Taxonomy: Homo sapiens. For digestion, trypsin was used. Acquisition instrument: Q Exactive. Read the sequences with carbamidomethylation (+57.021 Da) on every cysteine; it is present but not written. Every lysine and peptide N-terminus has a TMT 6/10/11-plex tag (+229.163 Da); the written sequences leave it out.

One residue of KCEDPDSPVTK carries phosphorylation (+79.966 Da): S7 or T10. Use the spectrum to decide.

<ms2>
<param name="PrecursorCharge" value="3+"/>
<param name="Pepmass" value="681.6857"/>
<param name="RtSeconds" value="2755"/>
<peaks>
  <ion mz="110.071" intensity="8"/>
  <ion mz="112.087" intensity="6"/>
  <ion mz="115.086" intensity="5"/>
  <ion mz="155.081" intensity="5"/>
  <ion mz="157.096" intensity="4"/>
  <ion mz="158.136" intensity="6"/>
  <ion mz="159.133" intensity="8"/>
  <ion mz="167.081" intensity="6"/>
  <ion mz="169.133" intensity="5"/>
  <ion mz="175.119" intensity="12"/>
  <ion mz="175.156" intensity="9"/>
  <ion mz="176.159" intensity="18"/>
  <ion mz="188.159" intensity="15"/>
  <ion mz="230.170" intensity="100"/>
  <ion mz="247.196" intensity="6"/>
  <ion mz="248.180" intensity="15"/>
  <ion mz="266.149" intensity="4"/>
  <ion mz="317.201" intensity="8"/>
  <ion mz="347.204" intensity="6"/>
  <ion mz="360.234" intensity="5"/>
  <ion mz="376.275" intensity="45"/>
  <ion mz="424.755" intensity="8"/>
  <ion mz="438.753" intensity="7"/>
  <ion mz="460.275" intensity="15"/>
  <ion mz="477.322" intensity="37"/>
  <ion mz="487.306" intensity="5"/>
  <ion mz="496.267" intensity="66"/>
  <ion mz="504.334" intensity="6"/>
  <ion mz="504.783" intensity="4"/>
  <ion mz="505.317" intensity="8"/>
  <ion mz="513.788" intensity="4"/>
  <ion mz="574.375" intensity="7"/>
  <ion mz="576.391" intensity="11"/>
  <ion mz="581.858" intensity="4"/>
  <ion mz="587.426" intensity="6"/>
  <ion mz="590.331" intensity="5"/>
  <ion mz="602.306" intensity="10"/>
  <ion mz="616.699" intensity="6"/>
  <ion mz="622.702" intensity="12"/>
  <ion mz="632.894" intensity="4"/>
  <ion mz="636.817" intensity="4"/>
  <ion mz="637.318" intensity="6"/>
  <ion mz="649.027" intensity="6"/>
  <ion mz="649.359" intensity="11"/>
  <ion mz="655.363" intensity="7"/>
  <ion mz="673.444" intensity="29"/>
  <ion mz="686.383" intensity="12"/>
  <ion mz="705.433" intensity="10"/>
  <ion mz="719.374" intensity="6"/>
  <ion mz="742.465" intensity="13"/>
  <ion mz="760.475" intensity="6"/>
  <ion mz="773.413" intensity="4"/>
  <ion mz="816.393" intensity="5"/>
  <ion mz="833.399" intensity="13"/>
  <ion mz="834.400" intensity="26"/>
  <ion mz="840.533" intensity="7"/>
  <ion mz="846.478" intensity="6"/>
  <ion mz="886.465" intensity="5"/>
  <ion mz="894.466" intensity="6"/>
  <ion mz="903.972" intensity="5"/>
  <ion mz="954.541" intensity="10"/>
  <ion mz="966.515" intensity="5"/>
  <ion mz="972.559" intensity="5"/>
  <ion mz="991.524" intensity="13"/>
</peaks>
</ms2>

Putting the modification on S7 matches y2 at 477.322, y3 at 576.391 and y4 at 673.444; putting it on T10 does not. S7 is the site: KCEDPDS[Phospho]PVTK.

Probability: 0.99
Fragment assignments: 230.170 is cleaved tag; 376.275 is y1; 438.753 is b3++; 477.322 is y2; 496.267 is b4++; 576.391 is y3; 587.426 is b1; 602.306 is b6++; 636.817 is b7-H3PO4++; 637.318 is b7-H3PO4++ M+1; 649.027 is p-H3PO4+++; 649.359 is p-H3PO4+++ M+1; 673.444 is y4; 742.465 is y5-H3PO4; 954.541 is y7-H3PO4; 991.524 is b4